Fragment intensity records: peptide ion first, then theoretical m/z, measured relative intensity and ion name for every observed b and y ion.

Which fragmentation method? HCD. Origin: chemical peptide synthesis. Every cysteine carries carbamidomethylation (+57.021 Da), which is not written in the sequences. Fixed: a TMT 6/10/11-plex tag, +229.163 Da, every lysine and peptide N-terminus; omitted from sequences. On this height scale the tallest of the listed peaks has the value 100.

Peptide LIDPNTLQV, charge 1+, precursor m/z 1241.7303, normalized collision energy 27
343.254, 6 (b1)
456.338, 13 (b2)
571.365, 100 (b3)
668.418, 1 (b4)
671.372, 11 (y6)
782.461, 7 (b5)
786.399, 3 (y7)
883.509, 11 (b6)
899.483, 1 (y8)
996.593, 19 (b7)
1124.651, 19 (b8)

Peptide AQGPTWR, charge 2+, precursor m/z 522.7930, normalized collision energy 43
175.119, 93 (y1)
301.207, 52 (b1)
361.198, 18 (y2)
429.266, 54 (b2)
462.246, 2 (y3)
486.287, 100 (b3)
559.299, 11 (y4)
583.340, 8 (b4)
616.320, 19 (y5)
684.388, 47 (b5)
744.379, 15 (y6)

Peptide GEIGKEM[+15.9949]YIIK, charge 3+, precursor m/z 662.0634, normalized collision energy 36
287.192, 15 (b1)
376.276, 100 (y1)
416.234, 61 (b2)
472.302, 30 (b5++)
489.360, 81 (y2)
529.318, 26 (b3)
536.824, 83 (b6++)
586.340, 10 (b4)
602.444, 42 (y3)
610.341, 22 (b7++)
691.873, 27 (b8++)
699.925, 3 (y7++)
728.436, 13 (y8++)
748.415, 23 (b9++)
765.507, 37 (y4)
784.978, 8 (y9++)
804.957, 20 (b10++)
912.543, 7 (y5)
943.598, 3 (b5)
1041.585, 3 (y6)
1072.640, 6 (b6)

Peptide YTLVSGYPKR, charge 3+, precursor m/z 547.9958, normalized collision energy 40
175.119, 100 (y1)
315.218, 19 (y3++)
393.234, 41 (b1)
396.750, 5 (y4++)
425.261, 10 (y5++)
468.777, 10 (y6++)
494.281, 68 (b2)
518.311, 12 (y7++)
574.853, 13 (y8++)
607.365, 90 (b3)
625.377, 37 (y9++)
629.430, 18 (y3)
706.434, 34 (b4)
734.434, 15 (b9++)
793.466, 20 (b5)
849.514, 13 (y5)
850.487, 33 (b6)
936.546, 34 (y6)
1013.551, 9 (b7)
1035.615, 15 (y7)
1148.699, 6 (y8)
1249.747, 4 (y9)

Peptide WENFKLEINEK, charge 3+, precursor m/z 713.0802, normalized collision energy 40
376.276, 100 (y1)
416.250, 29 (b1)
505.318, 31 (y2)
545.292, 50 (b2)
582.334, 39 (b5++)
619.361, 61 (y3)
638.876, 15 (b6++)
659.335, 33 (b3)
666.419, 12 (y7++)
703.398, 59 (b7++)
732.445, 54 (y4)
759.940, 8 (b8++)
796.974, 15 (y9++)
806.403, 39 (b4)
816.961, 16 (b9++)
861.488, 60 (y5)
881.482, 11 (b10++)
974.572, 45 (y6)

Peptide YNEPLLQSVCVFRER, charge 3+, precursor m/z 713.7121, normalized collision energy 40
175.119, 32 (y1)
304.162, 7 (y2)
353.703, 3 (y5++)
393.234, 13 (b1)
433.719, 3 (y6++)
460.263, 1 (y3)
483.253, 2 (y7++)
507.276, 28 (b2)
526.769, 3 (y8++)
590.798, 2 (y9++)
607.331, 4 (y4)
636.319, 100 (b3)
647.340, 4 (y10++)
703.882, 1 (y11++)
706.399, 4 (y5)
733.372, 18 (b4)
752.409, 21 (y12++)
816.930, 1 (y13++)
846.456, 59 (b5)
866.430, 9 (y6)
873.951, 5 (y14++)
918.487, 2 (b13++)
959.540, 16 (b6)
965.499, 3 (y7)
983.009, 4 (b14++)
1052.531, 6 (y8)
1087.599, 4 (b7)
1174.631, 2 (b8)
1180.589, 5 (y9)
1293.673, 3 (y10)
1503.810, 1 (y12)

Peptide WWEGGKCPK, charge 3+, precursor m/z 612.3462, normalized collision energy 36
376.276, 13 (y1)
416.250, 54 (b1)
473.328, 51 (y2)
495.812, 6 (y4++)
524.323, 9 (y5++)
552.834, 61 (y6++)
601.840, 13 (b6++)
602.329, 27 (b2)
617.355, 34 (y7++)
633.359, 23 (y3)
681.855, 20 (b7++)
710.395, 100 (y8++)
730.381, 4 (b8++)
731.371, 24 (b3)
788.393, 6 (b4)
845.414, 6 (b5)
990.617, 2 (y4)
1104.660, 10 (y6)
1202.672, 3 (b6)
1233.703, 7 (y7)
1362.703, 2 (b7)
1419.782, 3 (y8)

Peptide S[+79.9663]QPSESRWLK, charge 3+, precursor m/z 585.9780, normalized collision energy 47
376.276, 100 (y1)
397.169, 12 (b1)
416.274, 4 (y4++)
459.790, 34 (y5++)
489.360, 53 (y2)
524.311, 3 (y6++)
525.227, 3 (b2)
541.247, 3 (b7++)
567.827, 4 (y7++)
616.353, 14 (y8++)
675.439, 26 (y3)
680.383, 1 (y9++)
918.572, 1 (y5)
1231.700, 2 (y8)

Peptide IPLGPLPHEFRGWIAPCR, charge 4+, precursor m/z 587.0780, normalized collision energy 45
175.119, 23 (y1)
335.150, 2 (y2)
343.254, 100 (b1)
432.202, 12 (y3)
440.307, 8 (b2)
476.903, 3 (y11+++)
503.239, 13 (y4)
508.266, 2 (y8++)
553.391, 12 (b3)
581.801, 13 (y9++)
610.413, 69 (b4)
616.324, 7 (y5)
646.322, 8 (y10++)
707.465, 1 (b5)
714.851, 10 (y11++)
763.378, 17 (y12++)
802.403, 4 (y6)
819.920, 2 (y13++)
820.549, 2 (b6)
859.424, 13 (y7)
896.957, 1 (y15++)

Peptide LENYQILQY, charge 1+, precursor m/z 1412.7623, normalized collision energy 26
343.254, 4 (b1)
472.297, 10 (b2)
586.340, 12 (b3)
749.403, 23 (b4)
877.462, 69 (b5)
990.546, 100 (b6)
1103.630, 81 (b7)
1231.688, 65 (b8)